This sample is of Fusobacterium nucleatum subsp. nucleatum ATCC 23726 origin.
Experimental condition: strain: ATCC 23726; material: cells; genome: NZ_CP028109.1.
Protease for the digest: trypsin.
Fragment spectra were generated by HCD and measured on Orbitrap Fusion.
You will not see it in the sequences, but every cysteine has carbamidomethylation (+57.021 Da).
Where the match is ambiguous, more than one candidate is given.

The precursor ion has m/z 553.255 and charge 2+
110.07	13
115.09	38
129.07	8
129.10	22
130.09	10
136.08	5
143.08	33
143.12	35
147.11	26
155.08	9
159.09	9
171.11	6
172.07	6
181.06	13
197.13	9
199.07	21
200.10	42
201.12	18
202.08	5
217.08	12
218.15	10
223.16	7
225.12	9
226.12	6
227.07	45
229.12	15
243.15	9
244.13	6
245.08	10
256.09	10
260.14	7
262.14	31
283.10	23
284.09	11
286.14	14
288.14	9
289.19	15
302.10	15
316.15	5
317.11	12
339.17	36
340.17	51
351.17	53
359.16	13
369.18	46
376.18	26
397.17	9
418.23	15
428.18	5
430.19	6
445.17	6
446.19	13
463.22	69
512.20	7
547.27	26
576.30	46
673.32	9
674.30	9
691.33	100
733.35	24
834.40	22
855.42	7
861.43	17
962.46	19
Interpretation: EN(deam)GIDLSNDK
Probability: 98%
Other possibilities: none
Modifications: deamidation on N2
Chemical formula: C44H72N12O21
Monoisotopic mass: 1104.4935 Da
Matched intensity: 44%
Backbone bonds with an ion: 8 of 9
From protein: Chaperone protein DnaK (dnaK, D5RES0)
Species: Fusobacterium nucleatum
Residues whose order the peaks leave open: E1-N2
Assigned peaks:
m/z 147.11: y1
m/z 262.14: y2
m/z 376.18: y3
m/z 463.22: y4
m/z 576.30: y5
m/z 691.33: y6
m/z 861.43: y8
m/z 245.08: b2
m/z 302.10: b3
m/z 129.10: y1-H2O
m/z 130.09: y1-NH3
m/z 244.13: y2-H2O
m/z 359.16: y3-NH3
m/z 446.19: y4-NH3
m/z 673.32: y6-H2O
m/z 674.30: y6-NH3
m/z 227.07: b2-H2O
m/z 284.09: b3-H2O
m/z 397.17: b4-H2O
m/z 512.20: b5-H2O
m/z 217.08: a2
m/z 286.14: internal N(deam)GI
m/z 316.15: internal DLS
m/z 317.11: internal SND
m/z 430.19: internal DLSN